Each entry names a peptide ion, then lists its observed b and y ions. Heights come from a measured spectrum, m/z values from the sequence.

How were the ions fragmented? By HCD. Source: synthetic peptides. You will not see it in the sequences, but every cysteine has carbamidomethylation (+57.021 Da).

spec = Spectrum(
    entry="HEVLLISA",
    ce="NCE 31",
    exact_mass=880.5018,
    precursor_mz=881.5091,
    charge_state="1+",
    ions=[
    (177.087, 2, "y2+"),
    (267.109, 83, "b2+"),
    (366.177, 80, "b3+"),
    (479.261, 100, "b4+"),
    (592.345, 100, "b5+"),
    (705.429, 28, "b6+"),
    (792.461, 5, "b7+")
]
)

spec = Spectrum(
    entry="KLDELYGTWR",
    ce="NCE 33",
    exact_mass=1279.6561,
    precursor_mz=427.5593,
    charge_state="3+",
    ions=[
    (175.119, 32, "y1+"),
    (231.627, 3, "y3++"),
    (242.186, 4, "b2+"),
    (260.137, 2, "y4++"),
    (357.213, 9, "b3+"),
    (361.198, 22, "y2+"),
    (462.246, 15, "y3+"),
    (486.256, 23, "b4+"),
    (519.267, 100, "y4+"),
    (599.340, 30, "b5+"),
    (682.331, 29, "y5+"),
    (762.403, 1, "b6+"),
    (819.425, 1, "b7+")
]
)

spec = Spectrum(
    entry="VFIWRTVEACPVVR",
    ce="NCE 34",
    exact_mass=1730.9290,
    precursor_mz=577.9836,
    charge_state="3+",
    ions=[
    (175.119, 19, "y1+"),
    (235.658, 3, "y4++"),
    (247.144, 18, "b2+"),
    (274.187, 2, "y2+"),
    (373.256, 1, "y3+"),
    (470.309, 24, "y4+"),
    (593.822, 4, "y10++"),
    (630.339, 7, "y5+"),
    (686.861, 42, "y11++"),
    (701.376, 9, "y6+"),
    (743.403, 100, "y12++"),
    (803.456, 2, "b6+"),
    (816.938, 42, "y13++"),
    (830.419, 5, "y7+"),
    (929.487, 2, "y8+"),
    (1030.535, 2, "y9+"),
    (1031.567, 4, "b8+"),
    (1102.604, 2, "b9+")
]
)

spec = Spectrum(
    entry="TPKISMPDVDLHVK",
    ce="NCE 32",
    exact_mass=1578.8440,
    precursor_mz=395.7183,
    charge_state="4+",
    ions=[
    (147.113, 49, "y1+"),
    (192.124, 8, "y3++"),
    (199.108, 13, "b2+"),
    (246.181, 39, "y2+"),
    (248.666, 30, "y4++"),
    (306.179, 8, "y5++"),
    (308.171, 47, "y8+++"),
    (327.203, 14, "b3+"),
    (355.713, 8, "y6++"),
    (383.240, 57, "y3+"),
    (413.227, 4, "y7++"),
    (440.287, 12, "b4+"),
    (461.753, 70, "y8++"),
    (496.324, 46, "y4+"),
    (527.319, 84, "b5+"),
    (611.351, 88, "y5+"),
    (658.359, 20, "b6+"),
    (710.420, 58, "y6+"),
    (825.446, 100, "y7+"),
    (922.499, 7, "y8+")
]
)

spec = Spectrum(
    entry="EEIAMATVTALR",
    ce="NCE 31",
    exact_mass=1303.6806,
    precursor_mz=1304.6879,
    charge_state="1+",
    ions=[
    (175.119, 100, "y1+"),
    (359.240, 22, "y3+"),
    (443.214, 36, "b4+"),
    (460.288, 19, "y4+"),
    (574.254, 21, "b5+"),
    (1046.603, 89, "y10+"),
    (1175.645, 37, "y11+")
]
)